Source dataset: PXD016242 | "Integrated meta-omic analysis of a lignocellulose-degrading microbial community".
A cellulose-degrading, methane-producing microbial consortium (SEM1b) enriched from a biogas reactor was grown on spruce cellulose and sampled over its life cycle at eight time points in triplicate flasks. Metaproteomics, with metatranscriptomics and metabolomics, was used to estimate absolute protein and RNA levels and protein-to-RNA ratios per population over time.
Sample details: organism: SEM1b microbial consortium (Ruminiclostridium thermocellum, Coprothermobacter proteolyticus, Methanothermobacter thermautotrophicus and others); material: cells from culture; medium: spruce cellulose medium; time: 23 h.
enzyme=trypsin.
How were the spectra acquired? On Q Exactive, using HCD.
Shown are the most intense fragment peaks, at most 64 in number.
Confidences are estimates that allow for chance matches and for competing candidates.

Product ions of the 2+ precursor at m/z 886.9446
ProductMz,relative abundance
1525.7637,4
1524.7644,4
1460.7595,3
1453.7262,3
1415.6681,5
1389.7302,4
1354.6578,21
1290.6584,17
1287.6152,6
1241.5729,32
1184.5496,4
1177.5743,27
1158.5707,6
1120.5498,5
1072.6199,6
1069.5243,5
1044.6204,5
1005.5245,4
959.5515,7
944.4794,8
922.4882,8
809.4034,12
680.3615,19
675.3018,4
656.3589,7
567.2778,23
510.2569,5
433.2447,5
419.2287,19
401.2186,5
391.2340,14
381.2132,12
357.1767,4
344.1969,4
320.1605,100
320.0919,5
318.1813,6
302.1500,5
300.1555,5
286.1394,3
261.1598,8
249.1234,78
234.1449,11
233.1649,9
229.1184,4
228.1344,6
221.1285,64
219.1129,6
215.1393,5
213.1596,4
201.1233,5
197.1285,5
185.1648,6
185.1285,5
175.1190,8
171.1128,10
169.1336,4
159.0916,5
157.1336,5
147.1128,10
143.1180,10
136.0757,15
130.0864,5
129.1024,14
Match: TFAVLGDM[Oxidation]LELGEFSK (confidence 99%)
Elemental formula: C80H125N17O26S | Precursor mass error: +2.5 ppm | Explained intensity: 80% | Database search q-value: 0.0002 | Protein match: UDP-N-acetylmuramoyl-tripeptide--D-alanyl-D-alanine ligase (murF, A3DE30) | Location: 358-373 | Residues the ladder does not order: T1-F2
Peak assignments: y1-H2O (129.1024) | y1-NH3 (130.0864) | internal-AV-CO (143.1180) | y1 (147.1128) | internal-AV (171.1128) | internal-VL-CO (185.1648) | internal-VL (213.1596) | internal-FA (219.1129) | a2 (221.1285) | y2 (234.1449) | b2 (249.1234) | internal-LGD (286.1394) | internal-ELG (300.1555) | b3-H2O (302.1500) | internal-FAV (318.1813) | internal-GDM[Oxidation] (320.0919) | b3 (320.1605) | y3 (381.2132) | a4 (391.2340) | b4-H2O (401.2186) | b4 (419.2287) | y4 (510.2569) | y5 (567.2778) | y6 (680.3615) | y7 (809.4034) | y8 (922.4882) | y9-CH4SO (1005.5245) | y9 (1069.5243) | y10-CH4SO (1120.5498) | y11-CH4SO (1177.5743) | y10 (1184.5496) | y11 (1241.5729) | y12-CH4SO (1290.6584) | y12 (1354.6578) | y13-CH4SO (1389.7302) | y13 (1453.7262) | y14-CH4SO (1460.7595) | y14 (1524.7644) | y14 isotope (1525.7637)